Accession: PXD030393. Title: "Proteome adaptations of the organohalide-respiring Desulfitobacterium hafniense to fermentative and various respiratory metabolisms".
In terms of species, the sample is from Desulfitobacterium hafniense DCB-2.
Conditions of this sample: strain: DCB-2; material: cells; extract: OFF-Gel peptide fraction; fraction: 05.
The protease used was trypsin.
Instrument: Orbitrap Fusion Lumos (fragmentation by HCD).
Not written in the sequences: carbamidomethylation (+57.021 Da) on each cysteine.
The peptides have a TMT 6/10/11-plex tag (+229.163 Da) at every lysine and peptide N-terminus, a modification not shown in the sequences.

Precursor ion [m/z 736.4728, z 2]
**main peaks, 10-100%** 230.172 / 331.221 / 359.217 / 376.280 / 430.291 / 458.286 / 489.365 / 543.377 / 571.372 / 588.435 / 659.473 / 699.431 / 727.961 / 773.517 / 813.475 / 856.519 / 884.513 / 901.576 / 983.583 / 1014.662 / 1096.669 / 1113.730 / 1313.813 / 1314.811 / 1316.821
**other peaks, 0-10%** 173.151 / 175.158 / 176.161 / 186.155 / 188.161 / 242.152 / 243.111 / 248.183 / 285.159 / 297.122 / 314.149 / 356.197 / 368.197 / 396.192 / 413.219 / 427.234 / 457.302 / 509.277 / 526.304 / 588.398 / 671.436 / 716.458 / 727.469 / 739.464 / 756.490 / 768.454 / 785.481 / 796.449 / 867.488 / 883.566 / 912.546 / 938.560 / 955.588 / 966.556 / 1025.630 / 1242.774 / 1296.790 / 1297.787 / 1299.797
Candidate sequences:
1. EVIQNAVLK	very strong, 99%
Mods: only the fixed ones
Backbone bonds with an ion: 8 of 8
Species: Desulfitobacterium hafniense
Measured neutral mass: 1470.931 Da
Order not fixed by the main ion series: none
Fragment ions: 230.172 (intact tag), 242.152 (int. IQ), 243.111 (int. QN), 285.159 (int. NAV), 314.149 (int. QNA), 331.221 (a1), 356.197 (int. IQN), 359.217 (b1), 376.280 (y1), 413.219 (int. QNAV), 427.234 (int. IQNA), 430.291 (a2), 458.286 (b2), 489.365 (y2), 543.377 (a3), 571.372 (b3), 588.435 (y3), 659.473 (y4), 671.436 (a4), 699.431 (b4), 727.469 (parent-H2O 2+), 727.961 (parent-NH3 2+), 756.490 (y5-NH3), 773.517 (y5), 785.481 (a5), 796.449 (b5-NH3), 813.475 (b5), 856.519 (a6), 867.488 (b6-NH3), 884.513 (b6), 901.576 (y6), 955.588 (a7), 966.556 (b7-NH3), 983.583 (b7), 1014.662 (y7), 1096.669 (b8), 1113.730 (y8)